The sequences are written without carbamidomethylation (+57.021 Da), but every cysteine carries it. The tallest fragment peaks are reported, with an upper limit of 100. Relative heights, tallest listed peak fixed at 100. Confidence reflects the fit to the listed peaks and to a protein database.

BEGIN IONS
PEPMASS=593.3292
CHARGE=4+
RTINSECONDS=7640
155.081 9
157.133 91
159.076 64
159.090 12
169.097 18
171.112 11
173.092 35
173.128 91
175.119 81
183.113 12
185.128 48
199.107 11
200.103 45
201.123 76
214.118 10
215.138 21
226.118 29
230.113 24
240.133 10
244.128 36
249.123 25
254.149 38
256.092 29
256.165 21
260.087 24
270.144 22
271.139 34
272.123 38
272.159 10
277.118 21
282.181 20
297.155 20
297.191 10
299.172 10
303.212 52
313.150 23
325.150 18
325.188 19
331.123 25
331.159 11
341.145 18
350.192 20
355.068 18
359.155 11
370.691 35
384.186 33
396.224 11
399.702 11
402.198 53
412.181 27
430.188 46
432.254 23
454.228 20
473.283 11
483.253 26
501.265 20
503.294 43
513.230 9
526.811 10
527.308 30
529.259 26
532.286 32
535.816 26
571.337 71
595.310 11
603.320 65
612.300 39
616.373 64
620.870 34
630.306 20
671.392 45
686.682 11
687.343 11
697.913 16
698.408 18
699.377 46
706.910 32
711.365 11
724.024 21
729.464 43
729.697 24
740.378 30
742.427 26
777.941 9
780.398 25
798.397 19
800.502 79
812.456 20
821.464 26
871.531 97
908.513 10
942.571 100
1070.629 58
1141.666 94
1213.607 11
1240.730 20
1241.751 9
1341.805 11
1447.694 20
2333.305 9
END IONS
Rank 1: ASDGVVTVSAAATVAQAAAILAEKR
How sure: 99%
Chemical formula: C101H176N30O35 | Matched intensity: 73% | Bonds covered: 22 of 24 | Source protein: CBS domain protein (SPO2201, Q5LRC8) | Protein positions: 11-35 | Taxon: Ruegeria pomeroyi | Precursor neutral mass: 2369.288 Da
Fragment matches:
175.119 y1
303.212 y2
432.254 y3
503.294 y4
616.373 y5
729.464 y6
800.502 y7
871.531 y8
942.571 y9
1070.629 y10
535.816 y10++
1141.666 y11
571.337 y11++
1240.730 y12
620.870 y12++
671.392 y13++
706.910 y14++
742.427 y15++
777.941 y16++
821.464 y17++
159.076 b2
331.123 b4
430.188 b5
529.259 b6
630.306 b7
526.811 y10-H2O++
527.308 y10-NH3++
697.913 y14-H2O++
812.456 y17-H2O++
256.092 b3-H2O
412.181 b5-H2O
612.300 b7-H2O
711.365 b8-H2O
798.397 b9-H2O
402.198 a5
501.265 a6
155.081 int AT-H2O
157.133 int AI-CO
171.112 int VA
173.092 int AT
173.128 int VT-CO
183.113 int VT-H2O
185.128 int AI
200.103 int AQ
201.123 int VT
214.118 int AAA
226.118 int AAT-H2O
230.113 int SAA
244.128 int AAT
254.149 int ATV-H2O
256.165 int GVV
260.087 int SDG
271.139 int AQA
272.123 int DGV
272.159 int ATV
299.172 int VAQ
359.155 int SDGV
698.408 y14-H2O++ iso1

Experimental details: Species in the dataset: Alteromonas macleodii and Ruegeria pomeroyi DSS-3. Sample details: strain: DSS-3; material: cells; medium: acetate. The peptides come from proteins digested with trypsin. Spectra were acquired on Orbitrap Fusion.